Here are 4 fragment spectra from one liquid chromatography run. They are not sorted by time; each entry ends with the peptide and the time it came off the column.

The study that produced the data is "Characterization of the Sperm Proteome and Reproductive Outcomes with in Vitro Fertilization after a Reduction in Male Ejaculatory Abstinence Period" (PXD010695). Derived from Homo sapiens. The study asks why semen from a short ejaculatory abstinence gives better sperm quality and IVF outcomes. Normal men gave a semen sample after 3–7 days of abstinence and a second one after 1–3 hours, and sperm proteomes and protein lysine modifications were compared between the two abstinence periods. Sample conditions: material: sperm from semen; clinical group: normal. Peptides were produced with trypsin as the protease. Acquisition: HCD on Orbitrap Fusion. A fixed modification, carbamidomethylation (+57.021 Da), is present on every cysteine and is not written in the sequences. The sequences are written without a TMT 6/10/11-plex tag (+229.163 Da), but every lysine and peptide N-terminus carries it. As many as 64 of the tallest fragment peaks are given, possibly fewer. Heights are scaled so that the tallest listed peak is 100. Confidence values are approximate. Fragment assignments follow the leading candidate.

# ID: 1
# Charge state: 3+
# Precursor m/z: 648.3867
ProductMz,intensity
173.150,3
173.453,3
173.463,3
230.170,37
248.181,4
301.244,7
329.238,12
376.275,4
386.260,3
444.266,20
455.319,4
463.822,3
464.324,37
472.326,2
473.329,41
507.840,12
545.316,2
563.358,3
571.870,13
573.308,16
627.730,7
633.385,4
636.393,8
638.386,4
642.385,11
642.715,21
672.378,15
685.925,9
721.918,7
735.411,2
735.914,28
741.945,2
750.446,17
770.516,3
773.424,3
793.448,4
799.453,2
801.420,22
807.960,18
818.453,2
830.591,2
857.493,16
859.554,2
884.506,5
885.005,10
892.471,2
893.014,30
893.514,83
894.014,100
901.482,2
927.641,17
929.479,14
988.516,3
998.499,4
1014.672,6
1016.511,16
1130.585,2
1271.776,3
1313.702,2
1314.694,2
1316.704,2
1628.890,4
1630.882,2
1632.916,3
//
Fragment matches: 376.275 y(1) +K, 473.329 y(2) +P, 830.591 y(3) +K, 927.641 y(4) +P, 464.324 y(4)++, 1014.672 y(5) +S, 507.840 y(5)++, 571.870 y(6)++ +Q, 1271.776 y(7) +E, 636.393 y(7)++, 685.925 y(8)++ +V, 750.446 y(9)++ +E, 807.960 y(10)++ +D, 329.238 b(1) +V, 444.266 b(2) +D, 573.308 b(3) +E, 672.378 b(4) +V, 801.420 b(5) +E, 929.479 b(6) +Q, 1016.511 b(7) +S, 735.914 b(9)++ +PK, 455.319 y(2)-H2O, 563.358 y(6)-NH3++, 799.453 y(10)-NH3++, 998.499 b(7)-H2O, 301.244 a(1), 545.316 a(3), 773.424 a(5), 901.482 a(6), 988.516 a(7), 642.385 precursor-H2O+++, 642.715 precursor-NH3+++, 230.170 cleaved tag
Likeliest peptide: VDEVEQSPKPK
Posterior probability: 99%
RT (min): 17.2

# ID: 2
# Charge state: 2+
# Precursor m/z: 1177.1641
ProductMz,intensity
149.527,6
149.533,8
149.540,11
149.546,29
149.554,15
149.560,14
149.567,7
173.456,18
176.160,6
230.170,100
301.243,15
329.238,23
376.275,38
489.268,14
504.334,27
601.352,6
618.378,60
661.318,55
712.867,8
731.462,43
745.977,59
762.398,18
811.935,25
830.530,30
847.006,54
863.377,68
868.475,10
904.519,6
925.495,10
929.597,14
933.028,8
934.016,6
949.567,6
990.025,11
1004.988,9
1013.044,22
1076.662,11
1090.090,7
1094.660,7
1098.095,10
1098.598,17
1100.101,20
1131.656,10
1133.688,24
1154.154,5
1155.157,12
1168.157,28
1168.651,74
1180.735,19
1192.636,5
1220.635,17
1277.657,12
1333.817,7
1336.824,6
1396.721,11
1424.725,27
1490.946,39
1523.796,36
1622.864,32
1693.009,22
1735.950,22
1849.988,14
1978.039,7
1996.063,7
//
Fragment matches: 376.275 y(1) +K, 504.334 y(2) +Q, 618.378 y(3) +N, 731.462 y(4) +I, 830.530 y(5) +V, 929.597 y(6) +V, 1076.662 y(7) +F, 1133.688 y(8) +G, 1490.946 y(9) +K, 745.977 y(9)++, 1693.009 y(11) +SD, 847.006 y(11)++, 904.519 y(12)++ +D, 933.028 y(13)++ +G, 1013.044 y(14)++ +C, 329.238 b(1) +V, 489.268 b(2) +C, 661.318 b(4) +GD, 863.377 b(6) +SD, 1220.635 b(7) +K, 1277.657 b(8) +G, 1424.725 b(9) +F, 712.867 b(9)++, 1523.796 b(10) +V, 762.398 b(10)++, 1622.864 b(11) +V, 811.935 b(11)++, 1735.950 b(12) +I, 868.475 b(12)++, 1849.988 b(13) +N, 925.495 b(13)++, 1978.039 b(14) +Q, 601.352 y(3)-NH3, 301.243 a(1), 1192.636 a(7), 1396.721 a(9), 1168.157 precursor-H2O++, 1168.651 precursor-NH3++, 230.170 cleaved tag
Likeliest peptide: VCGDSDKGFVVINQK
Posterior probability: 99%
RT (min): 22.9

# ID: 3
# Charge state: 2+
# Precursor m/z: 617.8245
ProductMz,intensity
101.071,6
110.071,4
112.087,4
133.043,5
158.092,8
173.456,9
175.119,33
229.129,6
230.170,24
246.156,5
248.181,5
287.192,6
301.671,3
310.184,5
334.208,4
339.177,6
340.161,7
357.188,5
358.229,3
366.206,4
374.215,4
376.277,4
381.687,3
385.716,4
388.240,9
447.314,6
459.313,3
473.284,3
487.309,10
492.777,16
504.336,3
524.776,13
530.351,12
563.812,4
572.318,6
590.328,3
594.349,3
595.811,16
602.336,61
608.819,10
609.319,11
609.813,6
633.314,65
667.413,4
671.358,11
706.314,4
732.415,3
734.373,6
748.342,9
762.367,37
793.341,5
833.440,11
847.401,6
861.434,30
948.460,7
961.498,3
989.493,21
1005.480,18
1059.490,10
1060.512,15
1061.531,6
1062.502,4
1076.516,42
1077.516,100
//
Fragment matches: 175.119 y(1) +R, 246.156 y(2) +A, 374.215 y(3) +Q, 473.284 y(4) +V, 633.314 y(5) +C, 748.342 y(6) +D, 948.460 y(8) +TV, 287.192 b(1) +G, 388.240 b(2) +T, 487.309 b(3) +V, 602.336 b(4) +D, 762.367 b(5) +C, 861.434 b(6) +V, 989.493 b(7) +Q, 158.092 y(1)-NH3, 229.129 y(2)-NH3, 357.188 y(3)-NH3, 459.313 a(3), 734.373 a(5), 833.440 a(6), 961.498 a(7), 608.819 precursor-H2O++, 101.071 Q immonium, 112.087 R-NH3 immonium, 133.043 C(cam) immonium, 230.170 cleaved tag, 609.319 precursor-H2O++ isotope
Likeliest peptide: GTVDCVQAR
Posterior probability: 99%
RT (min): 12.2

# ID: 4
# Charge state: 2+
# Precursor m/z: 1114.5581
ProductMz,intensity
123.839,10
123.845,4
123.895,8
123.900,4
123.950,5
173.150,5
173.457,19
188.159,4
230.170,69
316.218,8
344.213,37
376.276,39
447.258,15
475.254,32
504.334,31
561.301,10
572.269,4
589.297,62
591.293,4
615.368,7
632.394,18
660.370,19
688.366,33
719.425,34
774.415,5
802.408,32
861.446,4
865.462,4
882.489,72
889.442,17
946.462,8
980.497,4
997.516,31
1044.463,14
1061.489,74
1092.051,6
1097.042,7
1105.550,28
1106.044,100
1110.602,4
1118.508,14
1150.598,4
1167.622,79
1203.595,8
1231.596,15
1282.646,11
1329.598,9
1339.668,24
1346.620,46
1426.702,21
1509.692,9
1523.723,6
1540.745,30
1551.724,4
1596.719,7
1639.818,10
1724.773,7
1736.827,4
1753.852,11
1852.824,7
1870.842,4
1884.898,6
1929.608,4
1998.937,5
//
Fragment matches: 376.276 y(1) +K, 504.334 y(2) +Q, 632.394 y(3) +Q, 719.425 y(4) +S, 882.489 y(5) +Y, 997.516 y(6) +D, 1110.602 y(7) +I, 1167.622 y(8) +G, 1282.646 y(9) +D, 1339.668 y(10) +G, 1426.702 y(11) +S, 1540.745 y(12) +N, 1639.818 y(13) +V, 1753.852 y(14) +N, 1884.898 y(15) +M, 344.213 b(1) +N, 475.254 b(2) +M, 589.297 b(3) +N, 688.366 b(4) +V, 802.408 b(5) +N, 889.442 b(6) +S, 946.462 b(7) +G, 1061.489 b(8) +D, 1118.508 b(9) +G, 1231.596 b(10) +I, 1346.620 b(11) +D, 1509.692 b(12) +Y, 1596.719 b(13) +S, 1724.773 b(14) +Q, 1852.824 b(15) +Q, 615.368 y(3)-NH3, 865.462 y(5)-NH3, 980.497 y(6)-NH3, 1150.598 y(8)-NH3, 1523.723 y(12)-NH3, 1736.827 y(14)-NH3, 572.269 b(3)-NH3, 1044.463 b(8)-NH3, 1329.598 b(11)-NH3, 316.218 a(1), 447.258 a(2), 561.301 a(3), 660.370 a(4), 774.415 a(5), 861.446 a(6), 1203.595 a(10), 1105.550 precursor-H2O++, 1106.044 precursor-NH3++, 230.170 cleaved tag
Likeliest peptide: NMNVNSGDGIDYSQQK
Posterior probability: 99%
RT (min): 19.7